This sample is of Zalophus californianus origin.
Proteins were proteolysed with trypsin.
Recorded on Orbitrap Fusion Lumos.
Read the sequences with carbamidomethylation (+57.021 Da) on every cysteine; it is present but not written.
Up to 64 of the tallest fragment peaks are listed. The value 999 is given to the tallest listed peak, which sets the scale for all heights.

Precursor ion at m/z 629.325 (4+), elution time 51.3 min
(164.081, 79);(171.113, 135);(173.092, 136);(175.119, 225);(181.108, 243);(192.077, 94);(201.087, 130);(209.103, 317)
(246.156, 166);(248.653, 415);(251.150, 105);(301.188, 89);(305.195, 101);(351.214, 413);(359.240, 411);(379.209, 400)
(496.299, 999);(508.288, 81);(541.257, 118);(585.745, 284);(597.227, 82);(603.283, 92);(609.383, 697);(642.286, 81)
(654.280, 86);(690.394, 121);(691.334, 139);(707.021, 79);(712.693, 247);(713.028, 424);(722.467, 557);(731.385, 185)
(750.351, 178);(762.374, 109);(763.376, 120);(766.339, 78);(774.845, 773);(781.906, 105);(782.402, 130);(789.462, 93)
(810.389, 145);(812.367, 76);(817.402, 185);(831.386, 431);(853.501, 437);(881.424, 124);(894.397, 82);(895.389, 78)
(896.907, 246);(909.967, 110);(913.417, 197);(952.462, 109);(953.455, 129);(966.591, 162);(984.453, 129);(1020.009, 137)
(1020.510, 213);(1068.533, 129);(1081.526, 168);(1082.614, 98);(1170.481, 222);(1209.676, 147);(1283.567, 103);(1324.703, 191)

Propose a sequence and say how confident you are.
AVAHPGYNAATHDQDIMLLHLAR
Confidence: confident, 99%

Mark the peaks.
  175.119 y(1)+
  246.156 y(2)+
  359.240 y(3)+
  496.299 y(4)+
  248.653 y(4)++
  609.383 y(5)+
  305.195 y(5)++
  722.467 y(6)+
  853.501 y(7)+
  966.591 y(8)+
  1209.676 y(10)+
  1324.703 y(11)+
  731.385 y(12)++
  781.906 y(13)++
  909.967 y(16)++
  1020.009 y(18)++
  1068.533 y(19)++
  712.693 y(19)+++
  171.113 b(2)+
  379.209 b(4)+
  810.389 b(8)+
  881.424 b(9)+
  952.462 b(10)+
  774.845 b(15)++
  831.386 b(16)++
  896.907 b(17)++
  953.455 b(18)++
  351.214 a(4)+
  173.092 internal-AT
  181.108 internal-AH-CO
  209.103 internal-AH
  251.150 internal-LH
  713.028 y(19)+++ M+1
  782.402 y(13)++ M+1
  1020.510 y(18)++ M+1

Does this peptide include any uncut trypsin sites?
Zero missed sites.